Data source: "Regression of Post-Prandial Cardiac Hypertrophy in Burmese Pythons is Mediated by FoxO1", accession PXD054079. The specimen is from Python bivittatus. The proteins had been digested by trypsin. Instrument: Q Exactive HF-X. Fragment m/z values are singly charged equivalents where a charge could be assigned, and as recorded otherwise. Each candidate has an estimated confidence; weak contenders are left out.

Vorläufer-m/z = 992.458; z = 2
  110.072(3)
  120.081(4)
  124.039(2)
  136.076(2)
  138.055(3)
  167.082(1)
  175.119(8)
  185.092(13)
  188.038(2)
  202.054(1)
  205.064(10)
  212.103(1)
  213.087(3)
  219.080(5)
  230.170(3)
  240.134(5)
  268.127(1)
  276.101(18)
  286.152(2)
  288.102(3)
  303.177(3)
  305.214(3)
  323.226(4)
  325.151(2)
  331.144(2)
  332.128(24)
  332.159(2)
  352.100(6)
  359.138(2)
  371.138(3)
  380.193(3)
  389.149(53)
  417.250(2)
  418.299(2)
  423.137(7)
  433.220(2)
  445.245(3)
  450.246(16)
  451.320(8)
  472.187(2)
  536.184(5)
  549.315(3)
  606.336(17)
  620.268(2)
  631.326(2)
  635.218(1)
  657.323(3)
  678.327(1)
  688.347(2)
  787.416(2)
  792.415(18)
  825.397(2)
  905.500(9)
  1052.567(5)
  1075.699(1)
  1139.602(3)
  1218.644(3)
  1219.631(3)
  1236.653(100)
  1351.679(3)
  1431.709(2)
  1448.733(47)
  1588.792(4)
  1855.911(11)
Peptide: [+42.0106]-AAM[+15.9949]GM[+15.9949]PDPSFLWGVFQR
Conf.: 99%
Calculated mass: 1982.9019 Da | Bond coverage: 15 of 16 | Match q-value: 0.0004 | From protein: Programmed cell death protein 6 (LOC103064122, A0A9F5MXQ9) | Residues: 2-18 | Precursor neutral mass: 1982.901 Da
Annotation: 1236.653 = y10+, 389.149 = b4+, 1448.733 = y12+, 332.128 = b3+, 276.101 = internal AM[+15.9949]G, 792.415 = y6+, 606.336 = y5+, 450.246 = y3+, 185.092 = b2+, 205.064 = internal M[+15.9949]G, 905.500 = y7+, 175.119 = y1+, 423.137 = internal AM[+15.9949]GM[+15.9949], 352.100 = internal M[+15.9949]GM[+15.9949], 1052.567 = y8+, 219.080 = internal AM[+15.9949], 536.184 = b5+, 120.081 = imm. F, 1588.792 = y14-CH4SO+, 1219.631 = y10-NH3+, 303.177 = y2+, 1218.644 = y10-H2O+, 1351.679 = y11+, 549.315 = y4+, 371.138 = b4-H2O+, 445.245 = internal PSFL, 657.323 = internal PDPSFL, 213.087 = internal PD, 1139.602 = y9+, 325.151 = b4-CH4SO+, 472.187 = b5-CH4SO+, 332.159 = internal PSF, 433.220 = y3-NH3+, 1431.709 = y12-NH3+, 631.326 = internal PSFLW, 688.347 = internal PSFLWG, 286.152 = y2-NH3+, 167.082 = b2-H2O+